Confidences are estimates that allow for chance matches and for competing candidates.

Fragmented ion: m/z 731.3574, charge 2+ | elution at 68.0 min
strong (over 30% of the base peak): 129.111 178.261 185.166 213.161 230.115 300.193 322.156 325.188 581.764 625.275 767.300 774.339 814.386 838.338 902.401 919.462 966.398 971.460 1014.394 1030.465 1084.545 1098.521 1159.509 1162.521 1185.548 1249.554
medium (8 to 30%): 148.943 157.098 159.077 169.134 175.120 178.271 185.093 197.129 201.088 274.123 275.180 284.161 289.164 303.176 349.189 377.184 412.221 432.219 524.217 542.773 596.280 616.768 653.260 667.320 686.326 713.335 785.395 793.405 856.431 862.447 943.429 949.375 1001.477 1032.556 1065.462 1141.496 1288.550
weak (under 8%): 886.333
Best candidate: IVSPVQANESDM(ox)R
ID confidence: secure, 99%
Mods: oxidation on M12
Error: +5.0 ppm
Share of listed intensity explained: 56%
Protein: Uncharacterized protein (RHE_PD00077, Q8KL06)
Residues: 21-33
Species: Rhizobium etli
Residues the ladder does not order: I1-V2, S10-D11
Identified fragments: 157.098 int SP-28, 169.134 int PV-28, 175.120 y1, 185.093 int SP, 185.166 a2, 197.129 int PV, 213.161 b2, 284.161 int VSP, 300.193 b3, 322.156 y2, 325.188 int PVQ, 412.221 int SPVQ, 524.217 y4, 581.764 y10^2, 616.768 y11-17^2, 625.275 y11^2, 653.260 y5, 767.300 y6, 774.339 y7-64, 838.338 y7, 902.401 y8-64, 949.375 y8-17, 966.398 y8, 1065.462 y9, 1098.521 y10-64, 1162.521 y10, 1185.548 y11-64, 1249.554 y11
Likely co-fragmented peptide: SAAFLDAVSGTHER [z=2] - 159.077 b2, 230.115 b3, 377.184 b4, 686.326 y6, 785.395 y7, 856.431 y8, 919.462 b10, 971.460 y9, 1084.545 y10

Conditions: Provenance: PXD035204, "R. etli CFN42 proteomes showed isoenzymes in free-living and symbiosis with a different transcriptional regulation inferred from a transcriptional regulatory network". Sample from Rhizobium etli CFN 42. Sample details: strain: CFN42; material: bacteroids from root nodules; setting: symbiosis with Phaseolus vulgaris; time: 18 days post-inoculation. Cleavage enzyme: trypsin. How were the spectra acquired? On LTQ, using HCD.